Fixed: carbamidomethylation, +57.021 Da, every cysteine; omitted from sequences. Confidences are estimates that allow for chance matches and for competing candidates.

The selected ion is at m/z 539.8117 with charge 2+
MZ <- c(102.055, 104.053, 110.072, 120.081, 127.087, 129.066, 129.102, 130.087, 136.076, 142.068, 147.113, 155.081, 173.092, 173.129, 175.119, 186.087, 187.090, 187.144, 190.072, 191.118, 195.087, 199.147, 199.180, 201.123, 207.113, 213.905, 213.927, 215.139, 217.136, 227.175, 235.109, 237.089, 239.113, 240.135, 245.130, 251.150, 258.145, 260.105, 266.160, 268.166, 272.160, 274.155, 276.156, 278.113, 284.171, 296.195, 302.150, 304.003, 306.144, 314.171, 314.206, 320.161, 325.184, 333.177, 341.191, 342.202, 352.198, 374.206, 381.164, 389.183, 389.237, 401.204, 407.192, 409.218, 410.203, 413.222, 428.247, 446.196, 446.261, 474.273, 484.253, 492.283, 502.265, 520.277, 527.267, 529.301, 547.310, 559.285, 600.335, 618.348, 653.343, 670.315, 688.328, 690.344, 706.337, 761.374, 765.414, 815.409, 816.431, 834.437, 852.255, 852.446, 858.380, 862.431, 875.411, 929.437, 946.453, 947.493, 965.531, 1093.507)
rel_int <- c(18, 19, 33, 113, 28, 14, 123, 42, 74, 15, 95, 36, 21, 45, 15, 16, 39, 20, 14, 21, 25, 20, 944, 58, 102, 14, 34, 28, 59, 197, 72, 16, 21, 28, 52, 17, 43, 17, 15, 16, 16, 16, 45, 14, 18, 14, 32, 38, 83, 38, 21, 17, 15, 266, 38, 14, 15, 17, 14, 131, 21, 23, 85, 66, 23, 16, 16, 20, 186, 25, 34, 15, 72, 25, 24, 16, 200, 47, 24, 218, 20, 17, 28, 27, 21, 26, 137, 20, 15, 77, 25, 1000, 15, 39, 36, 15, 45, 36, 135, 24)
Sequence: IISFATLGEK
Chance of being right: 0.99
Modified residues: none
Monoisotopic mass: 1077.6070 Da
Mass error: +1.7 ppm
Share of listed intensity explained: 72%
Cleavages seen: 9 of 9
Source protein: Cell shape-determining protein MreC (mreC, A0AAI8QI66)
Protein positions: 110-119
Precursor neutral mass: 1077.609 Da
Stretches of unproven order: none
Marked peaks: 102.055: imm E | 120.081: imm F | 129.102: y1-H2O | 130.087: y1-NH3 | 147.113: y1 | 155.081: internal AT-H2O | 173.092: internal AT | 173.129: internal IS-CO | 187.144: internal TL-CO | 199.180: a2 | 201.123: internal IS | 207.113: internal SF-CO | 215.139: internal TL | 227.175: b2 | 235.109: internal SF | 258.145: y2-H2O | 272.160: internal TLG | 274.155: y5 2+ | 276.156: y2 | 296.195: b3-H2O | 302.150: internal FAT-H2O | 306.144: internal SFA | 314.206: b3 | 320.161: internal FAT | 333.177: y3 | 374.206: y7-H2O 2+ | 401.204: internal TLGE | 407.192: internal SFAT | 428.247: y4-H2O | 446.261: y4 | 529.301: y5-H2O | 547.310: y5 | 600.335: y6-H2O | 618.348: y6 | 765.414: y7 | 834.437: y8-H2O | 852.446: y8 | 965.531: y9
Likely co-fragmented peptide: QGALGPFANAYWGHK, charge 3, m/z 539.60; its peaks: 186.087: b2 | 284.171: y2 | 341.191: y3 | 761.374: y6 | 875.411: y7 | 946.453: y8

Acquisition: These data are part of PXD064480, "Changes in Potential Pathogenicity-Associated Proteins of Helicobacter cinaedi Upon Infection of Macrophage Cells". Species of origin: Helicobacter cinaedi CCUG 18818 = ATCC BAA-847. Sample details: strain: ATCC BAA-847. Protein cleavage by trypsin. Data were collected on Q Exactive HF.